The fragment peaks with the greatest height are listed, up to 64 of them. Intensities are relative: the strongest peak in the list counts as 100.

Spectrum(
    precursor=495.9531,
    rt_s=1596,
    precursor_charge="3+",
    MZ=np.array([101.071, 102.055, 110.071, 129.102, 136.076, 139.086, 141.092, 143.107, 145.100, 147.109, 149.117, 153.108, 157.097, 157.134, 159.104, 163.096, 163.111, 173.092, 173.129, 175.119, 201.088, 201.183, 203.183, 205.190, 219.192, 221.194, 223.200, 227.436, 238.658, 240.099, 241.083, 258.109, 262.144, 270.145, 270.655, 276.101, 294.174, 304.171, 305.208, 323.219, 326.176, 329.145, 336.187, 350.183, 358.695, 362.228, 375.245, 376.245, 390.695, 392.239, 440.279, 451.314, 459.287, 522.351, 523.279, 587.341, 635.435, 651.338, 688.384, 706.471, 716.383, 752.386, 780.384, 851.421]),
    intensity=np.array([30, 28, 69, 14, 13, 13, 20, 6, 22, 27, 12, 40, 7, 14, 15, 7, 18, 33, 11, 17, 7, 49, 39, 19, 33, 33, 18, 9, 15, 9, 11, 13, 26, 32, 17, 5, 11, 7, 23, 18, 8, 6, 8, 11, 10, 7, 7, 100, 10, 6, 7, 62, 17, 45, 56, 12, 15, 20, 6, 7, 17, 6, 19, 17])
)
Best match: [+304.2054]-AM[+15.9949]QEALAK[+304.2054]
Posterior probability: 0.99
Could also be: none
Molecular formula: C50[13C]14H112N16[15N]2O19S
Theoretical neutral mass: 1484.8482 Da
Share of listed intensity explained: 37%
Bonds covered: 7 of 7
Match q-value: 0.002
Protein match: Eukaryotic translation initiation factor 5B (EIF5B, A0A452GAM7)
Position in protein: 345-352
Taxon: Capra hircus
Order not fixed by the main ion series: none
Labelled peaks: 376.245 b1 | 451.314 y1 | 523.279 b2 | 522.351 y2 | 101.071 immonium Q | 102.055 immonium E | 305.208 intact tag | 651.338 b3 | 780.384 b4 | 459.287 b2-CH4SO | 716.383 b4-CH4SO | 851.421 b5 | 635.435 y3 | 587.341 b3-CH4SO | 706.471 y4 | 329.145 QEA internal | 752.386 a4

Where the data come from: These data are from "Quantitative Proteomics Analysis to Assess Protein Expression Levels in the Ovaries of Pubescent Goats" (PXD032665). The sample comes from Capra hircus. The peptides come from proteins digested with trypsin. The instrument was Q Exactive HF.